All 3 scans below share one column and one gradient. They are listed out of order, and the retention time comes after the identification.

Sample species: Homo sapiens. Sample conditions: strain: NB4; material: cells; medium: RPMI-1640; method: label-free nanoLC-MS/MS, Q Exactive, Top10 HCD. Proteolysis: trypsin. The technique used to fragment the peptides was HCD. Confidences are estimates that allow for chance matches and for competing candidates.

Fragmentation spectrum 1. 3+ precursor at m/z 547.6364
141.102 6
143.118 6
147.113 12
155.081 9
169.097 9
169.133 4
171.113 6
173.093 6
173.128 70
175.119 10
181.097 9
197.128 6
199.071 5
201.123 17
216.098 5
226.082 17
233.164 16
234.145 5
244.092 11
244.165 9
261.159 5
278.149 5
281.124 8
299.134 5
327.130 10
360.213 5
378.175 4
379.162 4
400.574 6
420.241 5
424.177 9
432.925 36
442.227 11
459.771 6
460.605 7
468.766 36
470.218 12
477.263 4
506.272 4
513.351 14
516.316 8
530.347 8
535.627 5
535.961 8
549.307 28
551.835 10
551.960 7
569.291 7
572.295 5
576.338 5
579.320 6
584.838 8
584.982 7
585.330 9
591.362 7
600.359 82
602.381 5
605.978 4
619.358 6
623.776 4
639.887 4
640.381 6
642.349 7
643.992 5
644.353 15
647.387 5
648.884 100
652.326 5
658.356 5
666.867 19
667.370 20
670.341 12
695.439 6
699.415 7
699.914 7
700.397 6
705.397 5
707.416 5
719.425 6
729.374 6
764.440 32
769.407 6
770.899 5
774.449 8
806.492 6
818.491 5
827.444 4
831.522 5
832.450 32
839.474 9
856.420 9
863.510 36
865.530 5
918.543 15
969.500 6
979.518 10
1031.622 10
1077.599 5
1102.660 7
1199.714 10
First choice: ENTPPALSGTRVLASK (99%)
Annotation: 147.11 -> y1; 201.12 -> y4-17^2; 216.10 -> a2; 226.08 -> b2-18; 234.15 -> y2; 244.09 -> b2; 327.13 -> b3-18; 424.18 -> b4-18; 432.93 -> y13^3; 459.77 -> y9^2; 516.32 -> y10^2; 551.84 -> y11^2; 591.36 -> y12-18^2; 600.36 -> y12^2; 639.89 -> y13-18^2; 640.38 -> y13-17^2; 648.88 -> y13^2; 699.42 -> y14^2; 699.91 -> y14^2 13C; 918.54 -> y9; 1031.62 -> y10; 1102.66 -> y11; 1199.71 -> y12
RT: 51.7 min

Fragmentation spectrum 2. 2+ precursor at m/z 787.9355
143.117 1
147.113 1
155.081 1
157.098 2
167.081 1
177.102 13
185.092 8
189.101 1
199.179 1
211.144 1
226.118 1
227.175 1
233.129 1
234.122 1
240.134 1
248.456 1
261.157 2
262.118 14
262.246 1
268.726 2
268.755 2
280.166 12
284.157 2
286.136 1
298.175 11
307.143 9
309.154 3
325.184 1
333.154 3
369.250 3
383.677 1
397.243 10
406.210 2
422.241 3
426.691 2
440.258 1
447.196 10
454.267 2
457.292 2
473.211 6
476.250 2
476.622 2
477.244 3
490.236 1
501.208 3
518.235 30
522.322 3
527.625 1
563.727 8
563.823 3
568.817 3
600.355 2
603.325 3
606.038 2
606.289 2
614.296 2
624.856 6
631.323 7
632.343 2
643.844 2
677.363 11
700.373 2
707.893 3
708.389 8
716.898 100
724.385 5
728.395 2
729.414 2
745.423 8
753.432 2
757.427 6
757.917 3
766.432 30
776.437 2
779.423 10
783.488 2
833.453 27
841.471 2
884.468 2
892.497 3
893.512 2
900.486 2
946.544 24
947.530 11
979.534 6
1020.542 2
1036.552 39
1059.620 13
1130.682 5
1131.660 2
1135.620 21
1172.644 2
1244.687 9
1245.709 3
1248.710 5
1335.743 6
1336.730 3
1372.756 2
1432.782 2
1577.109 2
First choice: (carb)-VPSLVGSFIRSQNK (99%)
Annotation: 147.11 -> y1; 240.13 -> b2; 261.16 -> y2; 280.17 -> internal PSL-18; 298.18 -> internal PSL; 309.15 -> b3-18; 397.24 -> internal PSLV; 422.24 -> b4-18; 440.26 -> b4; 454.27 -> internal PSLVG; 476.25 -> y4; 624.86 -> y11^2; 632.34 -> y5; 707.89 -> y13-18^2; 708.39 -> y13-17^2; 716.90 -> y13^2; 728.40 -> y6-17; 745.42 -> y6; 779.42 -> precursor-17^2; 892.50 -> y7; 979.53 -> y8; 1036.55 -> y9; 1135.62 -> y10; 1248.71 -> y11; 1335.74 -> y12; 1432.78 -> y13
RT: 96.9 min

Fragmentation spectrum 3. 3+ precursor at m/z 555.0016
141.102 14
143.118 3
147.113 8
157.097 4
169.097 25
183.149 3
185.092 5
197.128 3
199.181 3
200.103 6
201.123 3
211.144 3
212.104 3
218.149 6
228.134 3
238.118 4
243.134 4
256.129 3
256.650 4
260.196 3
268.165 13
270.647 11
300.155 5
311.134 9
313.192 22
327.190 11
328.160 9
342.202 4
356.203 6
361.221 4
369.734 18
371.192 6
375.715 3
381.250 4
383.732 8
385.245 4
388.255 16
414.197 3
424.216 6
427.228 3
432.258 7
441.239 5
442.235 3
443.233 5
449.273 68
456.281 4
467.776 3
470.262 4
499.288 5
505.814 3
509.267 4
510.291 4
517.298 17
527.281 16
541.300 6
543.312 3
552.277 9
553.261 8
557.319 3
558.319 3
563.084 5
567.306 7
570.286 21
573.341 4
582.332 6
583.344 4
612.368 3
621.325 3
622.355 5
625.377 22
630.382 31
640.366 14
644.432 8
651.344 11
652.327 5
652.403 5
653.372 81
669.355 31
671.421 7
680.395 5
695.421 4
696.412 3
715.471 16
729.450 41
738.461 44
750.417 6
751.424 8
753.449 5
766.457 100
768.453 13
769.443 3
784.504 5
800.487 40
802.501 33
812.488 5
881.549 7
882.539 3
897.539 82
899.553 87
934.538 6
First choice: AQRSPLLPAVLEGLAK (99%)
Annotation: 141.10 -> internal PA-28; 147.11 -> y1; 157.10 -> internal SP-28; 169.10 -> internal PA; 183.15 -> internal PL-28; 185.09 -> internal SP; 200.10 -> b2; 201.12 -> y2-17; 211.14 -> internal PL; 218.15 -> y2; 243.13 -> internal LE; 268.17 -> internal PAV; 270.65 -> b5^2; 300.16 -> internal LEG; 327.19 -> b6^2; 342.20 -> internal VLE; 356.20 -> b3; 371.19 -> internal EGLA; 381.25 -> internal LPAV; 383.73 -> b7^2; 388.26 -> y4; 432.26 -> b8^2; 443.23 -> b4; 449.27 -> y9^2; 467.78 -> b9^2; 499.29 -> y5-18; 505.81 -> y10^2; 510.29 -> internal PAVLE; 517.30 -> y5; 612.37 -> y6-18; 625.38 -> a6; 630.38 -> y6; 653.37 -> b6; 729.45 -> y7; 738.46 -> a7; 766.46 -> b7; 800.49 -> y8; 897.54 -> y9; 934.54 -> b9
RT: 84.9 min